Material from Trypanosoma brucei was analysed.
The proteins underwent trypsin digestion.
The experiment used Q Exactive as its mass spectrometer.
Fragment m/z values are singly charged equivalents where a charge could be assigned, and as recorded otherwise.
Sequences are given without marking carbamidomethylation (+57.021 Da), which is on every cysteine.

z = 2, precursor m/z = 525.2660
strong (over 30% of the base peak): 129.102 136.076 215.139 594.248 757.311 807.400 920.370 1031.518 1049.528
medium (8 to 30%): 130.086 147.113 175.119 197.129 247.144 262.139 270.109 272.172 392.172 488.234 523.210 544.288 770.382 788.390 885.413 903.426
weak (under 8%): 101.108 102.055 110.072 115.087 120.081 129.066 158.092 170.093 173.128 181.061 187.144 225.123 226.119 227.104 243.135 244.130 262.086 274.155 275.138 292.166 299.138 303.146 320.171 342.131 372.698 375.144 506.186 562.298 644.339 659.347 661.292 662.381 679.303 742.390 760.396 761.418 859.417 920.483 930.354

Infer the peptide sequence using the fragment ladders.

At charge 2+, a precursor m/z of 525.2660 gives a neutral mass of 1048.517 Da.

Series: y; read from: C-terminus; start: water plus a proton (19.018):
y1 147.113: +128.095 = K
y2 262.139: +115.026 = D
y4 488.234: +226.095 = a mass that would fit E + P
y5 644.339: +156.105 = R
y6 807.400: +163.061 = Y
y7 920.483: +113.083 = L/I
MH+ exceeds the last y ion by 129.04, corresponding to E

The b series is read from the N-terminus and starts from a proton (1.007):
b2 243.135: +242.128 = a mass that would fit E + L/I, or K + N
b4 562.298: +319.163 = a mass that would fit R + Y
b5 659.347: +97.049 = P
b6 788.390: +129.043 = E
b7 903.426: +115.036 = D
Subtract the last b ion from the whole peptide (MH+, less water): 128.09 = K

Peptide match ELYRPEDK; calc. mass 1048.519 Da. The mass differences alone cannot distinguish L from I.

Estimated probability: 99%
What each peak is: y1-H2O 129.102; y6 807.400; precursor 1049.528; a2 215.139; Imm-Y 136.076; b6 788.390; y1 147.113; y2 262.139; b7 903.426; y1-NH3 130.086; b7-H2O 885.413; b6-H2O 770.382; y4 488.234; b4-H2O 544.288; y5 644.339; y7 920.483; a1 102.055; Imm-K 101.108; b4 562.298; b2 243.135; PED internal 342.131; y2-H2O 244.130; b2-H2O 225.123; a6 760.396; b5 659.347